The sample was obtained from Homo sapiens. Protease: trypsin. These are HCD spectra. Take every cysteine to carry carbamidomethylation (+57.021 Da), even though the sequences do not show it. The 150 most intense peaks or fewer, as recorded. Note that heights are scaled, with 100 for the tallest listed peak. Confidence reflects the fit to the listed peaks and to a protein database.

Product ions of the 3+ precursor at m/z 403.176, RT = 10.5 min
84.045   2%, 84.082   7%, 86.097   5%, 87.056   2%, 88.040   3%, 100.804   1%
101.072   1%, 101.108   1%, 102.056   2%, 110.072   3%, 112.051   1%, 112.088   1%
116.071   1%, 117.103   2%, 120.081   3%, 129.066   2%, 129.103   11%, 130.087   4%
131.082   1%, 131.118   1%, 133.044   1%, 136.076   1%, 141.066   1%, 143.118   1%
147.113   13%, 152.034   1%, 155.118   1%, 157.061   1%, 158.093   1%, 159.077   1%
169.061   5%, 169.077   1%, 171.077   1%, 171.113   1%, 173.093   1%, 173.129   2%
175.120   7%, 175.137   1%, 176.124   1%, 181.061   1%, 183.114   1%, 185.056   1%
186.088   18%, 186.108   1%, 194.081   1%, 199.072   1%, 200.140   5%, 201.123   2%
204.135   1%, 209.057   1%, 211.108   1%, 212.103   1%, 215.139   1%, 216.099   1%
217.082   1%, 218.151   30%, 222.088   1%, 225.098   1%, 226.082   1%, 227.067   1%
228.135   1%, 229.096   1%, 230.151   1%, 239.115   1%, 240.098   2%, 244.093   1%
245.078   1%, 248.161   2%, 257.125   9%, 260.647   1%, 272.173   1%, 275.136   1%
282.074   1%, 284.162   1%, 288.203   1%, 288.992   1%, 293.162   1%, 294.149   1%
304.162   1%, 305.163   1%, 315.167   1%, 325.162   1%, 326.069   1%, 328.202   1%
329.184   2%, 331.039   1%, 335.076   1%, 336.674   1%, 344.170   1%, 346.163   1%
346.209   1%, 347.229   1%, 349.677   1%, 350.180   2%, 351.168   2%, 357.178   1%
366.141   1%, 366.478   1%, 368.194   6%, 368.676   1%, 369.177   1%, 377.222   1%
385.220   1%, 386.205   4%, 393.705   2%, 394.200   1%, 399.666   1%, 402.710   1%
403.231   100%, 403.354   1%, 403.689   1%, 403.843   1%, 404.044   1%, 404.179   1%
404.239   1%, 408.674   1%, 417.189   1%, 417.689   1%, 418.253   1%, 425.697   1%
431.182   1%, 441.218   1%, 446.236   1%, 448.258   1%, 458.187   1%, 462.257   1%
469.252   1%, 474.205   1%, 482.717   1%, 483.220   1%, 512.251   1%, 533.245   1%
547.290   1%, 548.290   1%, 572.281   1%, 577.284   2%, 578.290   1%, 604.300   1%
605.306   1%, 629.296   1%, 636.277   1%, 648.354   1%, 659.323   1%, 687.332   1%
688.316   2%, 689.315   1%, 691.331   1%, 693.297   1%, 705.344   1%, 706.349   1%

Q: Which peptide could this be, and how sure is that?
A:
1) NENNSHAFM(+15.99)K | confident

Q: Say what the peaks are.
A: 147.113 y1+, 129.103 y1-H2O+, 84.082 imm(K-NH3), 130.087 y1-NH3+, 110.072 imm(H), 120.081 imm(F), 84.045 imm(E-H2O), 87.056 a1+, 102.056 imm(E), 227.067 b2-NH3+, 230.151 y2-CH4SO+, 101.108 imm(K), 216.099 a2+, 368.676 y6++, 512.251 y4+, 448.258 y4-CH4SO+, 294.149 y2+, 369.177 y6++ iso1, 425.697 y7++, 441.218 y3+, 226.082 b2-H2O+, 244.093 b2+, 325.162 y5++, 377.222 y3-CH4SO+, 483.220 y8++ iso1, 474.205 y8-NH3++, 417.689 y7-NH3++ iso1, 482.717 y8++, 417.189 y7-NH3++, 293.162 y5-CH4SO++

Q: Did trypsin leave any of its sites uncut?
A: No, none.

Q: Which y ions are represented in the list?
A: y1, y2, y3, y4, y5, y6, y7 and y8.

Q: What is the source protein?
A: Sister chromatid cohesion protein PDS5 homolog A (PDS5A, Q29RF7), residues 1042 to 1051.